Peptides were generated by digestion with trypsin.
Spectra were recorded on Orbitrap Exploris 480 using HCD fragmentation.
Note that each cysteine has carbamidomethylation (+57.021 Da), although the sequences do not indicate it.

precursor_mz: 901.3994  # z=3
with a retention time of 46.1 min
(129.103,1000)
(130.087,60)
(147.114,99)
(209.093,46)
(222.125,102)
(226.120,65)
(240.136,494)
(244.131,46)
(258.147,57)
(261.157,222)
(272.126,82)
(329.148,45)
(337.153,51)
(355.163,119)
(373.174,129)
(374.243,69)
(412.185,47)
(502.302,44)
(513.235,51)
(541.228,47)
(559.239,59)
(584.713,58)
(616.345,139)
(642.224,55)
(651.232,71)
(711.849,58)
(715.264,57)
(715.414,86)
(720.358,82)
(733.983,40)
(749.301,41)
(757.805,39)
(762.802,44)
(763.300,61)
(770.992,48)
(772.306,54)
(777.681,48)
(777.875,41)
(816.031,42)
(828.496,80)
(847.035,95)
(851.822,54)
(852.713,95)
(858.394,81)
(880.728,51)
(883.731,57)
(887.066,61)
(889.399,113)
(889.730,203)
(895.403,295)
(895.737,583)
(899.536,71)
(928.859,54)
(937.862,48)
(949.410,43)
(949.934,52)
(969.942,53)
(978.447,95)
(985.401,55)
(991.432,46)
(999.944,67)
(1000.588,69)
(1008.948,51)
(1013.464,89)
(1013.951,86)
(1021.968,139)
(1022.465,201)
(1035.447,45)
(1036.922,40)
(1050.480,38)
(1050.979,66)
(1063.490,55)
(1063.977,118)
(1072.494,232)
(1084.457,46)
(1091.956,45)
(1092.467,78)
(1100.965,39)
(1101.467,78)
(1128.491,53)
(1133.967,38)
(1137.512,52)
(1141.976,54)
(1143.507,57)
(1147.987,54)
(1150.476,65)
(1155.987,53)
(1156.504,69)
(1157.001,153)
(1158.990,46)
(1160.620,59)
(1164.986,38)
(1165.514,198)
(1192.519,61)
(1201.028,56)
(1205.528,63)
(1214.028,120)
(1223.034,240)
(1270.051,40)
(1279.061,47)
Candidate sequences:
1) EKDGETSGSQEDQLCTALVNQLNK with a calcium ion in place of two protons (+37.947 Da); the site is not settled (probable, 90%)
Peak identities:
129.103: y1-H2O
895.737: precursor-NH3+++
240.136: b2-H2O
895.403: precursor-H2O+++
1223.034: y22++
1072.494: y19++
261.157: y2
1022.465: y18++ isotope
1165.514: y21++
1157.001: y21-NH3++
1021.968: y18++
616.345: y5
373.174: b3
1214.028: y22-H2O++
355.163: b3-H2O
1063.977: y19-NH3++
147.114: y1
978.447: y17++
1013.464: y18-NH3++
715.414: y6
858.394: y23+++
828.496: y7
1101.467: b20++ isotope
1092.467: b20-H2O++ isotope
651.232: b12++
899.536: y8
1156.504: y21-H2O++
374.243: y3
1000.588: y9
763.300: b14-NH3++
130.087: y1-NH3
559.239: b5
1160.620: y10
715.264: b13++
258.147: b2
642.224: b12-H2O++
1063.490: y19-H2O++
985.401: b18-H2O++
851.822: b15++
928.859: b17-H2O++
1155.987: b21-H2O++
969.942: y17-NH3++
1128.491: y20-NH3++
949.934: y16++
937.862: b17++
541.228: b5-H2O
412.185: b4-H2O
244.131: y2-NH3
1091.956: b20-H2O++
502.302: y4
762.802: b14-H2O++
777.875: y13++
1270.051: b23-NH3++
1100.965: b20++
1164.986: b21++